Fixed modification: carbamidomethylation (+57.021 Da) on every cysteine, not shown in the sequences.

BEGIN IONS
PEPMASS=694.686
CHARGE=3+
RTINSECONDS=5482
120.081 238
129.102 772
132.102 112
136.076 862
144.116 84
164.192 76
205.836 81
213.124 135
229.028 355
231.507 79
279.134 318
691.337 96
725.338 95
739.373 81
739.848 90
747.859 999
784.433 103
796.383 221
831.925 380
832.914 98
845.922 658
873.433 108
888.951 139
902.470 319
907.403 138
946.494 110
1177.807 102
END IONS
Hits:
#1 KAFCDDAVGLRFNPVLYP	fairly confident, 90%
Monoisotopic mass: 2081.0404 Da
Bond coverage: 5 of 17
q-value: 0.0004
Source protein: Rap1 GTPase-activating protein 2 (RAP1GAP2, Q684P5)
Protein positions: 225-242
Species: Homo sapiens
Precursor neutral mass: 2081.036 Da
Peak annotations: [(279.134, "y2"), (907.403, "b8"), (747.859, "b13++"), (796.383, "b14++"), (845.922, "b15++"), (902.470, "b16++"), (120.081, "imm(F)"), (136.076, "imm(Y)")]

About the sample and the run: Sampled organism(s): Homo sapiens. Recorded for this sample: material: frontal cortex; clinical group: Alzheimer's disease. Protease used: Lys-N. Acquisition details: instrument Orbitrap Eclipse, fragmentation HCD.